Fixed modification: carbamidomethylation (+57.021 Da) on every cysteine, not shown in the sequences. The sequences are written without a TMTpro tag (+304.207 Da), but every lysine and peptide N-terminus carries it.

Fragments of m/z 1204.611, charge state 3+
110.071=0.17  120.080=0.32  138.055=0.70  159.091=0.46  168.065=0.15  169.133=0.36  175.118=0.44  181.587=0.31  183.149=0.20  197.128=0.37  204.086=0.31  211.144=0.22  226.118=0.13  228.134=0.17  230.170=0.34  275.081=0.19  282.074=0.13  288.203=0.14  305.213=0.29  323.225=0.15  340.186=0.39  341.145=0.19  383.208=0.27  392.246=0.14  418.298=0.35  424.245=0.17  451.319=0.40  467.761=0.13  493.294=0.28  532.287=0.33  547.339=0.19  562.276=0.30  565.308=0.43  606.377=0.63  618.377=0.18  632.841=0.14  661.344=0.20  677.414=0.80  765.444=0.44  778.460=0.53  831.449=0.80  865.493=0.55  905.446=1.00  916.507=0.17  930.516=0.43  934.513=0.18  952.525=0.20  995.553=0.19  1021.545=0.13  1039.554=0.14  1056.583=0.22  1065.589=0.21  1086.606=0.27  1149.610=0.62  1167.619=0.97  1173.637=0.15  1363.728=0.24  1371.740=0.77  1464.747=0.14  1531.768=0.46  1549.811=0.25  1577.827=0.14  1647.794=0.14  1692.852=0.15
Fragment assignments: 1167.619 b9, 831.449 y7, 677.414 b4, 1371.740 y13, 606.377 b3, 1149.610 b9-H2O, 865.493 b6, 778.460 b5, 159.091 W immonium, 1531.768 y14, 175.118 y1, 930.516 y8, 197.128 internal-PV, 169.133 internal-PV-CO, 562.276 y4, 305.213 whole tag, 493.294 b2, 1086.606 y10, 383.208 internal-PVW, 1549.811 b12, 1363.728 b11, 661.344 y5, 952.525 b7, 275.081 internal-NC, 934.513 b7-H2O, 1173.637 y11, 288.203 y2, 1039.554 b8, 392.246 b1, 1021.545 b8-H2O, 226.118 internal-QP
Shortlist:
#1 STLATSSSQPVWLTAMDCPTSGVVGLVNCLR, secure
Modifications: only the fixed ones
Calculated monoisotopic mass: 3610.8118 Da
Intensity explained: 57%
Cleavages seen: 21 of 30
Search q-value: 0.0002
Neutral mass: 3610.811 Da
Order not fixed by the main ion series: P10-V11, L13-D17, P19-T20, G22-V23, G25-L26, N28-C29

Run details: The biological source of the sample is Mus musculus. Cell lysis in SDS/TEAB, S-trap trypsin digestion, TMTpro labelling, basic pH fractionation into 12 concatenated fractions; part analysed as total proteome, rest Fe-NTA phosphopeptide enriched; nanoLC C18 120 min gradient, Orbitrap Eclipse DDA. Recorded for this sample: material: chondrocytes; extract: total protein (unenriched); fraction: 01. The protein sample was treated with trypsin for digestion.